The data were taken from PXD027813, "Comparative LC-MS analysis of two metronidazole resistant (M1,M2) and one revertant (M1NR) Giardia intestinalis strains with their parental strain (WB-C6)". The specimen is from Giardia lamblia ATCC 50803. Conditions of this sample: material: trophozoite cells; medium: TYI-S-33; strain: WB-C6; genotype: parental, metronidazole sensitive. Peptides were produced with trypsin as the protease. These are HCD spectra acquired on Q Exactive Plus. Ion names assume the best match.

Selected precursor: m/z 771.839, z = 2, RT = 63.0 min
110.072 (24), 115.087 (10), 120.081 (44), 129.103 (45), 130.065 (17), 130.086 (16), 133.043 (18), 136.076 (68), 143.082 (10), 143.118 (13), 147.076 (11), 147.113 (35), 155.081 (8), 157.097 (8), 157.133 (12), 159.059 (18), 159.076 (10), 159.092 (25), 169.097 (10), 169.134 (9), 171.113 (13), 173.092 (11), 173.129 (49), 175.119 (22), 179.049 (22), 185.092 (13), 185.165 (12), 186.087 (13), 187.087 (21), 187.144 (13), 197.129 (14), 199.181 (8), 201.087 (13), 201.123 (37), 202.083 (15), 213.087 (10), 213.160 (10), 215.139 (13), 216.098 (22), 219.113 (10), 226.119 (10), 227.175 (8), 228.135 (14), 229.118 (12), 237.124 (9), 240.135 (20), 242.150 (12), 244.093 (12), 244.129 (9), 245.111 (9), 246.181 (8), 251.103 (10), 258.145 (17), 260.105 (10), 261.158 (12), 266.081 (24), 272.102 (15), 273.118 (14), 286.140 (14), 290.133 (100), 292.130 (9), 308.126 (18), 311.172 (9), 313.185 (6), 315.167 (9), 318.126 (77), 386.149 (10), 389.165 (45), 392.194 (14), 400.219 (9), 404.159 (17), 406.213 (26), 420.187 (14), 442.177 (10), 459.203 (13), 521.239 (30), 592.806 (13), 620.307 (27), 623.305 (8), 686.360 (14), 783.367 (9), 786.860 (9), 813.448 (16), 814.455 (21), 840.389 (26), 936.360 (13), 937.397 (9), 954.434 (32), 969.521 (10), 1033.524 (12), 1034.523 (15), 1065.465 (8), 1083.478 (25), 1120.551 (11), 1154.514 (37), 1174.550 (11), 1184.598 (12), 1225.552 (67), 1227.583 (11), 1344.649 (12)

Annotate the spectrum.
y1-H2O	129.103
y1-NH3	130.086
immonium C(cam)	133.043
immonium Y	136.076
y1	147.113
immonium W	159.092
y2	246.181
a2	290.133
b2	318.126
b3	389.165
y3	406.213
y4	521.239
y5	620.307
y6	783.367
y7	840.389
y8	954.434
y9-H2O	1065.465
y9	1083.478
y10	1154.514
y11	1225.552

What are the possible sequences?
MWAAENGYVDC[Carbamidomethyl]VK (0.99)

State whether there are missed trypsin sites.
Missed sites: 0.

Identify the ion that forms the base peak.
Identity of m/z 290.133: a2 - the first 2 residues (MW), charge 1+, minus CO.

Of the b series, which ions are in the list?
b2 and b3.